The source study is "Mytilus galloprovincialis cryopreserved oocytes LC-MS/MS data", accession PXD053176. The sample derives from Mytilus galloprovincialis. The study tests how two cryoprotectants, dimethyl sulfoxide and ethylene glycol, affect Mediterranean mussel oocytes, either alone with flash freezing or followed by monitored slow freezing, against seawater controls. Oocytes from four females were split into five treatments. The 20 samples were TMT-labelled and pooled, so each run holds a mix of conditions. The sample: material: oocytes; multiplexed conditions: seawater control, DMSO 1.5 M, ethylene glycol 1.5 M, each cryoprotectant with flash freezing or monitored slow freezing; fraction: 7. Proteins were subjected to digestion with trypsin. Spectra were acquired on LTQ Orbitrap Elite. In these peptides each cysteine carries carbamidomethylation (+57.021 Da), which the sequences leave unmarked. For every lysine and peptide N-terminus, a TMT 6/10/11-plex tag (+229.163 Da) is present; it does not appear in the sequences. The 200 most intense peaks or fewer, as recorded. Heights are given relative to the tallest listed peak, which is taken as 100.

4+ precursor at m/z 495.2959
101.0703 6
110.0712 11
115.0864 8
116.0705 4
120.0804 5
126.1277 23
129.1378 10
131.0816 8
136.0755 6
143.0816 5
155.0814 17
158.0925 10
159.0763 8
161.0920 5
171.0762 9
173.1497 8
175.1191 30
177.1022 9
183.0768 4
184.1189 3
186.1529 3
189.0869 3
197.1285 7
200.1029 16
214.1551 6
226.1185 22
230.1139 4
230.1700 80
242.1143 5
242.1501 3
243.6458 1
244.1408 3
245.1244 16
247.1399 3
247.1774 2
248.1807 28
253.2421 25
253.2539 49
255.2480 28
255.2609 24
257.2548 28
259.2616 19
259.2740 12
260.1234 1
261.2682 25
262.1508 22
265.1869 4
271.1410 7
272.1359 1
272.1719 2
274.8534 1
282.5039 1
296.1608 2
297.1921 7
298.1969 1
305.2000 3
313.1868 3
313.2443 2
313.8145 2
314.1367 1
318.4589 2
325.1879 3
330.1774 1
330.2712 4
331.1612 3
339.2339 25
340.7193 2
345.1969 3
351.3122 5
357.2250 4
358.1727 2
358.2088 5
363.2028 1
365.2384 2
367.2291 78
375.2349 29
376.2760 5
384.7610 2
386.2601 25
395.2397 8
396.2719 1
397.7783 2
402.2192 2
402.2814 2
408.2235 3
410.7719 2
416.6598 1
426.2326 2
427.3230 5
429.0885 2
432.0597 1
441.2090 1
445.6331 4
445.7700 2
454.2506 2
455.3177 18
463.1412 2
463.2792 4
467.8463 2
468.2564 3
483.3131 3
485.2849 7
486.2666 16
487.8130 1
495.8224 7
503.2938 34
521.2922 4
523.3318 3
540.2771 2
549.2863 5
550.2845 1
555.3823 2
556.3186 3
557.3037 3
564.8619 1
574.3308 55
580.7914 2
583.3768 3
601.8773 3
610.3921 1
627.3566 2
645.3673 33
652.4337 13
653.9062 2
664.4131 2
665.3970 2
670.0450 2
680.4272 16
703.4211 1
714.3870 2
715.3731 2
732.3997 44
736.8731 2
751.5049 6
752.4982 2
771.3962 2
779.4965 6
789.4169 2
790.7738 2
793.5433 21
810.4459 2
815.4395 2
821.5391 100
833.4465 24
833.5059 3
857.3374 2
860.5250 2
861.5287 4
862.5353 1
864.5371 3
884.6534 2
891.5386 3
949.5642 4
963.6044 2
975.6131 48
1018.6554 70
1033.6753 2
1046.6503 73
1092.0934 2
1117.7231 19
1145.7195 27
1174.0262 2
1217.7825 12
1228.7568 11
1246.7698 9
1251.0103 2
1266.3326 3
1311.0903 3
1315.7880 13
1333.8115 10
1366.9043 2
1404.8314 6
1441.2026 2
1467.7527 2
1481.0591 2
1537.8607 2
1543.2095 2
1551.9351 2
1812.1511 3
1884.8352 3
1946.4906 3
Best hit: HPKPGAVTSAAQLSR [99%]
Elemental formula: C81[13C]8H150N24[15N]2O24 | Error: +1.0 ppm | Matched intensity: 67% | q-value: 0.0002 | Species: Mytilus galloprovincialis | Observed mass: 1977.154 Da | Stretches of unproven order: P2-K3, P4-G5
Peaks accounted for:
175.12	y1
262.15	y2
375.23	y3
503.29	y4
574.33	y5
645.37	y6
732.40	y7
833.45	y8
367.23	b1
184.12	b1 2+
821.54	b3
975.61	b5
1046.65	b6
1145.72	b7
1246.77	b8
1404.83	b10
158.09	y1-NH3
244.14	y2-H2O
245.12	y2-NH3
357.23	y3-H2O
358.21	y3-NH3
485.28	y4-H2O
486.27	y4-NH3
556.32	y5-H2O
557.30	y5-NH3
627.36	y6-H2O
714.39	y7-H2O
715.37	y7-NH3
815.44	y8-H2O
408.22	y8-H2O 2+
1228.76	b8-H2O
1315.79	b9-H2O
339.23	a1
793.54	a3
1018.66	a6
1117.72	a7
115.09	internal AA-CO
131.08	internal SA-CO
143.08	internal AA
155.08	internal PG
159.08	internal SA
161.09	internal TS-CO
171.08	internal TS-H2O
189.09	internal TS
200.10	internal AQ
214.16	internal QL-CO
226.12	internal PGA
230.11	internal SAA
242.11	internal TSA-H2O
242.15	internal QL
260.12	internal TSA
271.14	internal AAQ
313.19	internal AQL
325.19	internal PGAV
331.16	internal TSAA
358.17	internal SAAQ
426.23	internal PGAVT
427.32	internal PK-CO
455.32	internal PK
583.38	internal KPGA
680.43	internal PKPGA
779.50	internal PKPGAV
101.07	immonium Q
110.07	immonium H
230.17	cleaved tag
126.13	reporter
129.14	reporter